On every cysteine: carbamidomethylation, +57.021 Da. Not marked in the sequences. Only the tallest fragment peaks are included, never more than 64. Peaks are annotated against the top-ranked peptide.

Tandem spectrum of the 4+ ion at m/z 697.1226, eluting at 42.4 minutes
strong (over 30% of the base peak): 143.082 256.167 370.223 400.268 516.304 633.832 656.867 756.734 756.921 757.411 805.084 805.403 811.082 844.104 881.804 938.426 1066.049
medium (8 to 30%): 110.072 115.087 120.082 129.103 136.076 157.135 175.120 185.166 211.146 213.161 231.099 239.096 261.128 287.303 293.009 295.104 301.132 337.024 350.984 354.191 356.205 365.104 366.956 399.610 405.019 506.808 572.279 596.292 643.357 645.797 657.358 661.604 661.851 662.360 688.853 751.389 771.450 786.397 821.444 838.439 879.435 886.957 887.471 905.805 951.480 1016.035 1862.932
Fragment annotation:
mz,ion
110.072,imm(H)
115.087,a2
136.076,imm(Y)
143.082,b2
175.120,y1
185.166,internal-IV-CO
213.161,internal-IV
256.167,b3
301.132,internal-YH
400.268,y3
643.357,y5
656.867,y10^2+
661.604,y21^4+
661.851,y21^4+ isotope
756.734,y18^3+
756.921,y12^2+
771.450,y6
811.082,y19^3+
821.444,y13^2+
844.104,y20^3+
881.804,y21^3+
886.957,y14^2+
951.480,y15^2+
1066.049,y17^2+
Candidate sequences:
- AAIVYHTKEMESIWNLQKQDPKR 0.99
Calculated mass: 2784.4381 Da
Precursor error: +8.3 ppm
Intensity explained: 53%
Bond coverage: 14 of 22
Source protein: FMR1-interacting protein NUFIP2 (NUFIP2, Q7Z417)
Residues: 660-682
Observed mass: 2784.461 Da

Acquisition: The specimen is from Homo sapiens. Protein digestion was performed with trypsin. The technique used to fragment the peptides was HCD.